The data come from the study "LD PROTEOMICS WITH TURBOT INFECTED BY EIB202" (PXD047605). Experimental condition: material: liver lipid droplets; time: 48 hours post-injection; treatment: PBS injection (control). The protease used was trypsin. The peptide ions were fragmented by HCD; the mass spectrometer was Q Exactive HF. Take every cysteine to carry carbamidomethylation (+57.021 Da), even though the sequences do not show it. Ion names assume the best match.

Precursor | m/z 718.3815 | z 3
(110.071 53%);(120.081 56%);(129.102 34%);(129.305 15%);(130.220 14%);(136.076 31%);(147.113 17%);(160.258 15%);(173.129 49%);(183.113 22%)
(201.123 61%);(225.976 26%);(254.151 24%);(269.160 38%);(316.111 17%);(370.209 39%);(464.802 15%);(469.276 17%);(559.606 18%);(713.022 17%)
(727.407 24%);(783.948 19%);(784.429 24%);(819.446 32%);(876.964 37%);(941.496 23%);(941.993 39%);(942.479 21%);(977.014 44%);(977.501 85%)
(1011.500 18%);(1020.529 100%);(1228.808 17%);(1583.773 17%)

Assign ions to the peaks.
269.160 (y2), 370.209 (y3), 469.276 (y4), 727.407 (y12^2+), 783.948 (y13^2+), 819.446 (y14^2+), 876.964 (y15^2+), 941.496 (y16^2+), 977.014 (y17^2+), 1020.529 (y18^2+), 201.123 (b2), 1011.500 (b18^2+), 183.113 (b2-18), 254.151 (b3-18), 173.129 (a2), 110.071 (immonium H), 120.081 (immonium F), 941.993 (y16^2+ 13C)

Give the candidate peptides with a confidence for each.
ISAEDALQRPLDDFIVTHL, probability 0.99

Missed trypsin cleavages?
None present.

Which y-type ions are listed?
y2, y3, y4, y12, y13, y14, y15, y16, y17 and y18.